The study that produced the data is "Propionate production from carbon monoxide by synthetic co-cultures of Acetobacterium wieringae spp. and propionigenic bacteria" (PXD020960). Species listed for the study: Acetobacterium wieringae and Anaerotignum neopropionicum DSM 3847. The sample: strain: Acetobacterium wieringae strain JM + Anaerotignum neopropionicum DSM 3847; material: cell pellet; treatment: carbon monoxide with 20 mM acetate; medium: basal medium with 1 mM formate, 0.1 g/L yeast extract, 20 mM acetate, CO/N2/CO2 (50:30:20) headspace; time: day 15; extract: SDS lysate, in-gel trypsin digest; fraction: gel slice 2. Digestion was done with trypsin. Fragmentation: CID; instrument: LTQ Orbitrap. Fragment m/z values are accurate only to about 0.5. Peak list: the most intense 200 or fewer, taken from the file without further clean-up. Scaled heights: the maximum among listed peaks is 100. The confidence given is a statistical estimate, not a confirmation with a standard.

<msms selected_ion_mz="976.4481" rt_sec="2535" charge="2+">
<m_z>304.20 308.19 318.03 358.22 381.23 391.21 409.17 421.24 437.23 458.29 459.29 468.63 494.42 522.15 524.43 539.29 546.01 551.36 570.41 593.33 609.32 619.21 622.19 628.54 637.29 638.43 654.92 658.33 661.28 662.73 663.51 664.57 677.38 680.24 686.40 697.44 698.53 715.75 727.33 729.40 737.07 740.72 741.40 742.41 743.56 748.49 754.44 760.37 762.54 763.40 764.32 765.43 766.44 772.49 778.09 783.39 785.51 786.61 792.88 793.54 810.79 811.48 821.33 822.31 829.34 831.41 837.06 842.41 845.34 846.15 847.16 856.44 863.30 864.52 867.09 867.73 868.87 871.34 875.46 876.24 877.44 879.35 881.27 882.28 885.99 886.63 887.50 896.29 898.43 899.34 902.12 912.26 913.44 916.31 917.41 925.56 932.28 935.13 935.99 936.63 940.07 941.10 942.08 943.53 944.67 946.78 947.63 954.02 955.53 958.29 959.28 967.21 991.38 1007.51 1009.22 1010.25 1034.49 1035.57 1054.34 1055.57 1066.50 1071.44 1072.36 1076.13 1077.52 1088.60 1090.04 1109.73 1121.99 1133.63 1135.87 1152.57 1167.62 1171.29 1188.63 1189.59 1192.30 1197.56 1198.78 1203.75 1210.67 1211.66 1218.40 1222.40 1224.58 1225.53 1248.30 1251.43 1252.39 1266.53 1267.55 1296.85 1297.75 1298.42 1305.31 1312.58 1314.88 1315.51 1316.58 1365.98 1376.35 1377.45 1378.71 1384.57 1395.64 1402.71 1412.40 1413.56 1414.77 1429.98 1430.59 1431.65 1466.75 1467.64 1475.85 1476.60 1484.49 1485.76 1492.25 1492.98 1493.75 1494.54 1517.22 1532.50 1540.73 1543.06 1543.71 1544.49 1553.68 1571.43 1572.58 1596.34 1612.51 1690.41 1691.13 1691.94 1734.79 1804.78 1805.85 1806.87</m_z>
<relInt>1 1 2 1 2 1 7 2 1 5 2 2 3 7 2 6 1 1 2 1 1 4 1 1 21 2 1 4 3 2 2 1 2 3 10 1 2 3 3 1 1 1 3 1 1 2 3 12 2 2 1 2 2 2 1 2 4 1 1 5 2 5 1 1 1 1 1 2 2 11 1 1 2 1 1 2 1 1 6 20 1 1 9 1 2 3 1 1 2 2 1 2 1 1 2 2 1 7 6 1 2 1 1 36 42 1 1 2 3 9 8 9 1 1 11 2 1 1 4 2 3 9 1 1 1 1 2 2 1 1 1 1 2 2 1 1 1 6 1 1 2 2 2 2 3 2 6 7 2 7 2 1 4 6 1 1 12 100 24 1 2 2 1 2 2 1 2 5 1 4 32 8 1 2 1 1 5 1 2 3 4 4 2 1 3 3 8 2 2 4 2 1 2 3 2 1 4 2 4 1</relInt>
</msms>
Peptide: TC[+57.0215]FLDPFQGTVM[+15.9949]ASYAK - 99%
Mods: carbamidomethylation on C2 and oxidation on M12; Formula: C87H130N20O27S2; Mass error: -2.0 ppm; Explained intensity: 46%; Bond coverage: 14 of 16; Source protein: Leucine-, isoleucine-, valine-, threonine-, and alanine-binding protein (braC_1, A0A136WHP6); Measured neutral mass: 1950.882 Da; Order taken from the database: T1-C2, S14-Y15
Peak identities:
b_3: 409.17
y_5: 539.29
b_5-H2O: 619.21
b_5: 637.29
b_5 isotope: 638.43
y_12++: 658.33
y_6: 686.40
y_13++: 715.75
y_14++: 772.49
y_7: 785.51
y_7 isotope: 786.61
y_15++: 846.15
b_7: 881.27
b_7 isotope: 882.28
y_9: 943.53
precursor-H2O++: 967.21
b_8: 1009.22
b_8 isotope: 1010.25
y_10-NH3: 1054.34
b_9: 1066.50
y_10: 1071.44
y_10 isotope: 1072.36
b_10: 1167.62
y_11: 1218.40
b_11: 1266.53
b_11 isotope: 1267.55
y_12: 1315.51
y_12 isotope: 1316.58
y_13: 1430.59
y_13 isotope: 1431.65
b_13: 1484.49
y_14: 1543.71
b_14-H2O: 1553.68
b_15: 1734.79
b_16: 1805.85
b_16 isotope: 1806.87